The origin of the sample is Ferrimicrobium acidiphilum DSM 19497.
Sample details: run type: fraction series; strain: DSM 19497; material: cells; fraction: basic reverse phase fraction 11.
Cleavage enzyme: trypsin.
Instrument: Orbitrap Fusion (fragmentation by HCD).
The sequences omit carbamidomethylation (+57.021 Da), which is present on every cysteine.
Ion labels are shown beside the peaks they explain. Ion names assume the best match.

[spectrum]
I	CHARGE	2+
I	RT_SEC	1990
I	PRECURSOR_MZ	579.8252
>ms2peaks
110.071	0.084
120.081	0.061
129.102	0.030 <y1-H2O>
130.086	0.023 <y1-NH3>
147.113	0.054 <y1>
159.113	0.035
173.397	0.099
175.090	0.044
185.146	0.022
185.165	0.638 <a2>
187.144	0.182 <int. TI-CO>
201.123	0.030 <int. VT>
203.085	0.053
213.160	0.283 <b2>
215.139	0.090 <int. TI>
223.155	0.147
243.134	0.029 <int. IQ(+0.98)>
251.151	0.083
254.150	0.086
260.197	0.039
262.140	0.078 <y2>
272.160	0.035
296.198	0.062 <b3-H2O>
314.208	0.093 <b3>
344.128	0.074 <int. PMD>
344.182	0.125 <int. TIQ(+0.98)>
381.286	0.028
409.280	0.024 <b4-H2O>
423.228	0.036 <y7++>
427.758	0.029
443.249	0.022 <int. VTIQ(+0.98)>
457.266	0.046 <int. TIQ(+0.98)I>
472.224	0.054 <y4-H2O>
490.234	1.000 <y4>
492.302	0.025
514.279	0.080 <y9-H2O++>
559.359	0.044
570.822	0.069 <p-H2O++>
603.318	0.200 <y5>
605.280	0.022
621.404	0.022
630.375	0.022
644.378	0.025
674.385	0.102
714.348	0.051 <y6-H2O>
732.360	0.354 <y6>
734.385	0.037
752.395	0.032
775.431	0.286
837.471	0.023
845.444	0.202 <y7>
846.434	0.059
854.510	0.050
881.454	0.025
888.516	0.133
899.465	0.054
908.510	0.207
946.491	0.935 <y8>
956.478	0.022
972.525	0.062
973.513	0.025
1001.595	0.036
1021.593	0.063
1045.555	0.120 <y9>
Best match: IVTIQ(+0.98)IPMDK, probability 99%
Mods: deamidation on Q5 | Formula: C52H91N11O16S | Precursor mass error: -0.6 ppm | Intensity explained: 69% | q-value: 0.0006 | Source protein: Polyribonucleotide nucleotidyltransferase (pnp, A0A0D8FYI0) | Taxon: Ferrimicrobium acidiphilum | Precursor neutral mass: 1157.636 Da | Order not shown by the fragments: P7-M8